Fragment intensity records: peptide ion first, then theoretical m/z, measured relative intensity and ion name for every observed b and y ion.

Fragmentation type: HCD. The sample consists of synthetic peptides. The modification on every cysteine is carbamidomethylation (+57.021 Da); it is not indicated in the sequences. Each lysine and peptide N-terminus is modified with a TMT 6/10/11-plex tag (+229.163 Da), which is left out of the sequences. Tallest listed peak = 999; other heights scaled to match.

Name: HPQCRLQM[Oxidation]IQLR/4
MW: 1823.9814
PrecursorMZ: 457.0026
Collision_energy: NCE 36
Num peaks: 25
175.12 480 y1
184.12 190 b1++
288.20 150 y2
296.67 40 b3++
303.50 40 b5+++
367.23 999 b1
376.69 10 b4++
383.88 130 b7+++
416.26 310 y3
432.89 50 b8+++
454.58 30 y10+++
454.74 70 b5++
486.93 60 y11+++
511.28 50 b6++
529.35 160 y4
537.32 30 y8++
575.31 240 b7++
592.34 30 b3
617.33 180 y9++
648.83 60 b8++
676.38 20 y5
681.36 200 y10++
729.89 40 y11++
769.40 20 b10++
804.44 20 y6

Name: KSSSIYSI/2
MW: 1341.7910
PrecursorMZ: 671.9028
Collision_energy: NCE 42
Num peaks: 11
132.10 70 y1
219.13 150 y2
424.77 999 b4++
481.31 390 b5++
562.84 160 b6++
587.43 60 b1
606.36 50 b7++
761.49 40 b3
848.52 140 b4
961.61 50 b5
1124.67 10 b6

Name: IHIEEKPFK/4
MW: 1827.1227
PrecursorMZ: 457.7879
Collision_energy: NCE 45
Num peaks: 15
240.66 130 b2++
297.20 20 b3++
310.70 10 y3++
343.25 999 b1
361.72 30 b4++
376.28 320 y1
480.31 859 b2
489.33 50 y4++
523.34 270 y2
553.85 30 y5++
593.40 50 b3
618.37 40 y6++
620.40 360 y3
722.44 40 b4
851.48 20 b5

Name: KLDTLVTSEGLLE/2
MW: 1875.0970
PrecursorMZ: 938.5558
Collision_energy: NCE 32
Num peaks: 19
148.06 10 y1
261.14 70 y2
564.87 170 b6++
587.43 20 b1
615.40 120 b7++
658.91 80 b8++
723.43 200 b9++
751.95 999 b10++
808.49 460 b11++
815.54 50 b3
865.03 130 b12++
916.59 10 b4
1029.67 40 b5
1128.74 70 b6
1229.79 30 b7
1316.82 10 b8
1445.86 20 b9
1502.88 20 b10
1615.97 10 b11

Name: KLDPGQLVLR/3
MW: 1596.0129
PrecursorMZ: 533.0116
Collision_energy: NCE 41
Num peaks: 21
175.12 270 y1
288.20 30 y2
294.22 90 b1++
350.76 50 b2++
387.27 30 y3
408.27 999 b3++
456.80 10 b4++
485.31 100 b5++
500.36 30 y4
549.34 330 b6++
587.43 30 b1
605.88 90 b7++
628.41 20 y5
655.42 20 b8++
685.44 50 y6
782.49 899 y7
815.54 60 b3
897.52 20 y8
969.61 10 b5
1010.60 20 y9
1097.67 20 b6

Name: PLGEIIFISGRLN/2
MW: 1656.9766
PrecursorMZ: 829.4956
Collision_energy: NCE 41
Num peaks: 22
133.06 90 y1
246.14 80 y2
327.22 60 b1
440.31 360 b2
459.27 80 y4
497.33 230 b3
546.30 110 y5
626.37 999 b4
659.38 80 y6
706.93 370 b11++
739.46 979 b5
763.47 70 b12++
806.45 130 y7
852.54 729 b6
919.54 100 y8
999.61 430 b7
1032.62 150 y9
1112.69 80 b8
1161.66 40 y10
1218.68 140 y11
1331.77 50 y12
1412.85 60 b11

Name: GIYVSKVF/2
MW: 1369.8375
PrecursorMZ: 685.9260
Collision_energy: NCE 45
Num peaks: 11
166.09 50 y1
287.19 909 b1
400.28 939 b2
553.85 110 b6++
563.34 999 b3
622.41 120 y3
662.41 490 b4
709.44 280 y4
749.44 260 b5
808.51 100 y5
971.58 80 y6

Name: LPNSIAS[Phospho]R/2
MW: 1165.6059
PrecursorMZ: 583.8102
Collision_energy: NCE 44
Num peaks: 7
175.12 270 y1
343.25 999 b1
440.31 40 b2
554.35 250 b3
641.38 460 b4
754.47 60 b5
825.50 20 b6

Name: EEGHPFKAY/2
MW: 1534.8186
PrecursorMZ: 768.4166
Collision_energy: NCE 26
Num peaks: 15
359.21 120 b1
488.26 150 b2
545.28 120 b3
589.31 50 y8++
610.38 90 y3
642.36 470 b7++
677.88 440 b8++
682.34 679 b4
757.44 50 y4
779.39 30 b5
854.50 999 y5
926.46 60 b6
991.56 70 y6
1048.58 180 y7
1177.62 110 y8

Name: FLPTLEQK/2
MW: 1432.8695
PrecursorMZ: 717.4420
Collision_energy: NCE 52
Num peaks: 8
376.28 150 y1
377.24 999 b1
490.32 170 b2
504.33 80 y2
633.38 40 y3
688.42 20 b4
746.46 20 y4
944.56 10 y6

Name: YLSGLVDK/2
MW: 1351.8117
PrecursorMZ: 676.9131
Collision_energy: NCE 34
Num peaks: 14
376.28 999 y1
393.23 579 b1
491.30 190 y2
506.32 260 b2
590.37 120 y3
593.35 130 b3
650.37 90 b4
703.46 30 y4
760.48 90 y5
763.46 100 b5
847.51 120 y6
862.52 40 b6
960.59 70 y7
977.55 90 b7

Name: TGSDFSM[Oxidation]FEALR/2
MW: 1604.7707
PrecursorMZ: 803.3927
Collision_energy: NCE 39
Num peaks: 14
175.12 809 y1
288.20 70 y2
331.22 250 b1
359.24 539 y3
388.24 130 b2
475.27 120 b3
488.28 90 y4
590.30 999 b4
635.35 180 y5
737.37 260 b5
824.40 350 b6
971.43 90 b7
1016.49 30 y8
1118.50 20 b8